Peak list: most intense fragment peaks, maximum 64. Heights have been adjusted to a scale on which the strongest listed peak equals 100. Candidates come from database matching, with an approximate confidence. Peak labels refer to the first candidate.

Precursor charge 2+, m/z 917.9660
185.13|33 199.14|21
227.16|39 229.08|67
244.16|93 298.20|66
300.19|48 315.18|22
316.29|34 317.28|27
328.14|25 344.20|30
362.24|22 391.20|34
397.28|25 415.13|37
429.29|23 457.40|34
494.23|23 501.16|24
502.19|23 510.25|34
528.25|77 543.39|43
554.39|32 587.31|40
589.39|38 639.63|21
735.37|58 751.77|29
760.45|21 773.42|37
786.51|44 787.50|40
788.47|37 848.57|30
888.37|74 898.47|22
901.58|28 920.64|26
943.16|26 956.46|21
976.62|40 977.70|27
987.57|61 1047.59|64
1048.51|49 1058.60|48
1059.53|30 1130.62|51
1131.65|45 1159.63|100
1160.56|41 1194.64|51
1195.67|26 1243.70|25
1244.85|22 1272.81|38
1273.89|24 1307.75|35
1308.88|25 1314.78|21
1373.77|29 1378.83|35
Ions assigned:
mz,ion
244.16,y2 +PK
391.20,y3 +F
735.37,y6 +NTE
848.57,y7 +I
976.62,y8 +Q
1047.59,y9 +A
1194.64,y10 +M(+15.99)
1307.75,y11 +L
1378.83,y12 +A
229.08,b2 +LD
328.14,b3 +V
457.40,b4 +E
528.25,b5 +A
987.57,b9
510.25,b5-18
300.19,a3
429.29,a4
760.45,a7
977.70,y8 M+1
1048.51,y9 M+1
1195.67,y10 M+1
1308.88,y11 M+1
Likeliest peptide: LDVEALM(+15.99)AQINTEFPK
How sure: 0.99
Other candidates: none in contention
Modified residues: oxidation on M7
Calculated monoisotopic mass: 1833.9183 Da
Mass error: -0.4 ppm
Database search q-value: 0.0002
From protein: Minor structural GP20 protein (Ccel_3045, B8I905)
Organism: Ruminiclostridium cellulolyticum
Observed mass: 1833.917 Da
Residues the ladder does not order: L1-D2, N11-E13, P15-K16

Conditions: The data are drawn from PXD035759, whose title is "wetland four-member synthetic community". Experimental condition: organism: Ruminiclostridium cellulolyticum + Desulfovibrio vulgaris + Methanospirillum hungatei + Methanosaeta concilii; strain: H10 + Hildenborough + JF-1 + GP6; material: cells (quad-culture cell pellet); medium: modified VM medium with 10 g/L cellulose. The sample was digested using trypsin. Spectra were recorded on LTQ Orbitrap Elite using HCD fragmentation. MS2 resolution: low (0.5 m/z tolerance).